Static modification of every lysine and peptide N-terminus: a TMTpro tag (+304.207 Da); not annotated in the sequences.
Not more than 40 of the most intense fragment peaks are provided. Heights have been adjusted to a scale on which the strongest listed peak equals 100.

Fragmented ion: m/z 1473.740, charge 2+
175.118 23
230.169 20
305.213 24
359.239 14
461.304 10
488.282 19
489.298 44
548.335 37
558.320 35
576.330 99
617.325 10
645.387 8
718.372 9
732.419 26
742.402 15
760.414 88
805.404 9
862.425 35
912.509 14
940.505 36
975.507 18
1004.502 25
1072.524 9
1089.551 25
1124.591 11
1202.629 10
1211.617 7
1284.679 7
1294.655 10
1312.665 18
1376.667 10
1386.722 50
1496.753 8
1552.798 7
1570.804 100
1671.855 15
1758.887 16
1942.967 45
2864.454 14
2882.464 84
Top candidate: PSSPSPM[+15.9949]PSSTPSPSLNLGSTEEAIR
Confidence in the match: uncertain, 50%
Other candidates: PSSPSP[+15.9949]MPSSTPSPSLNLGSTEEAIR, uncertain, 50%
Source protein: Caveolae-associated protein 2 (Cavin2, Q63918)
Protein positions: 23-48
Neutral mass: 2945.465 Da
Marked peaks (best match):
  175.118 y1
  305.213 intact tag
  359.239 y3
  461.304 a2
  488.282 y4
  489.298 b2
  548.335 a3
  558.320 b3-18
  576.330 b3
  617.325 y5
  718.372 y6
  732.419 a5
  742.402 b5-18
  760.414 b5
  805.404 y7
  862.425 y8
  940.505 b7-64
  975.507 y9
  1004.502 b7
  1072.524 y10-17
  1089.551 y10
  1124.591 b9-64
  1202.629 y11
  1211.617 b10-64
  1312.665 b11-64
  1376.667 b11
  1386.722 y13
  1496.753 b13-64
  1552.798 y15-18
  1570.804 y15
  1671.855 y16
  1758.887 y17
  1942.967 y19

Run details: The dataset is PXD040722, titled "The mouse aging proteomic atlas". The sample analysed here came from Mus musculus. Experimental condition: strain: C57BL/6J; genotype: wild type; mixed in run: ages 6, 15, 24 and 30 months. The digestion used trypsin. What were the spectra measured on? Orbitrap Fusion Lumos.